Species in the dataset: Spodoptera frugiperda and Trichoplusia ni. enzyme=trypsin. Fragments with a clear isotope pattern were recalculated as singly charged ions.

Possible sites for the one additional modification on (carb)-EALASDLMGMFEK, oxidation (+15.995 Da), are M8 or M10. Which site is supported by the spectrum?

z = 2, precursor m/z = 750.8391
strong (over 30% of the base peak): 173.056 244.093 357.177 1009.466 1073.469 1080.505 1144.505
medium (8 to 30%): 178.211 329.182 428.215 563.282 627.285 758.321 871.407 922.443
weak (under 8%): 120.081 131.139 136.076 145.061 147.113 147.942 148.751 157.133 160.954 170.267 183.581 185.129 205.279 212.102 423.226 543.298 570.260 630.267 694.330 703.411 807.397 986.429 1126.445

Assigned site M10: (carb)-EALASDLMGM(ox)FEK. M10, not M8, is consistent with y(4) at 570.260 and y(5) at 627.285.

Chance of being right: 0.90
Ion assignments: {"y(1)": 147.113, "y(3)": 423.226, "y(4)": 570.260, "y(5)": 627.285, "y(6)": 758.321, "y(7)": 871.407, "y(8)": 986.429, "y(9)": 1073.469, "y(10)": 1144.505, "b(1)": 173.056, "b(2)": 244.093, "b(3)": 357.177, "b(4)": 428.215, "b(6)": 630.267, "y(5)-CH4SO": 563.282, "y(9)-CH4SO": 1009.466, "y(10)-CH4SO": 1080.505, "a(1)": 145.061, "a(3)": 329.182, "int(AL-CO)": 157.133, "int(AL)": 185.129, "Imm-F": 120.081}